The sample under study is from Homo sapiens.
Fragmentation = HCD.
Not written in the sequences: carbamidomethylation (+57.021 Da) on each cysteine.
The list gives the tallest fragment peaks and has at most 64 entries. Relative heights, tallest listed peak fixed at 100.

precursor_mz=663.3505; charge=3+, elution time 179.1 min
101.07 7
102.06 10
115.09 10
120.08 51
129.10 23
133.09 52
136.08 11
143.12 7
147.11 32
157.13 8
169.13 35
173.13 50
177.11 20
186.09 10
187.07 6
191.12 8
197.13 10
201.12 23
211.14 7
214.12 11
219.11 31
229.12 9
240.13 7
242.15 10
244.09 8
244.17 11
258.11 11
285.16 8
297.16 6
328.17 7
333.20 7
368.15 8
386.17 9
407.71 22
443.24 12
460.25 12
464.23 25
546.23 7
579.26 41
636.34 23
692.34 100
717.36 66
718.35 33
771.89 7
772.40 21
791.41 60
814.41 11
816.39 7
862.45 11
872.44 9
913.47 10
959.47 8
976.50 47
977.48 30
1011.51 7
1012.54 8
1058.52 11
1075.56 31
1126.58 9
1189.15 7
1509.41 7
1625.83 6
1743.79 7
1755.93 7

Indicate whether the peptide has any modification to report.
No modifications to list.

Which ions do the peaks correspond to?
y1 +K (147.11), y4 +DTT (464.23), y5 +D (579.26), y6 +I (692.34), y7 +V (791.41), y8 +A (862.45), y9 +N (976.50), y10 +V (1075.56), y12++ +PV (636.34), b2 +FA (219.11), b4 +LQ (460.25), b6 +EQ (717.36), b7 +P (814.41), b8 +V (913.47), b9 +V (1012.54), b10 +N (1126.58), y1-H2O (129.10), y9-NH3 (959.47), y10-NH3 (1058.52), a2 (191.12), int(PV-CO) (169.13), int(NA) (186.09), int(PV) (197.13), int(ID-CO) (201.12), int(VN) (214.12), int(ID) (229.12), int(LQ) (242.15), int(QE) (258.11), int(VNA) (285.16), int(QEQ) (386.17), imm. Q (101.07), imm. E (102.06), imm. F (120.08)

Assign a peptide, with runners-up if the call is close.
FALQEQPVVNAVIDDTTK [near certain, 99%]

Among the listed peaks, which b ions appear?
b2, b4, b6, b7, b8, b9 and b10.

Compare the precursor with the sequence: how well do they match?
Calculation gives m/z 663.3494, hence an error of +1.7 ppm.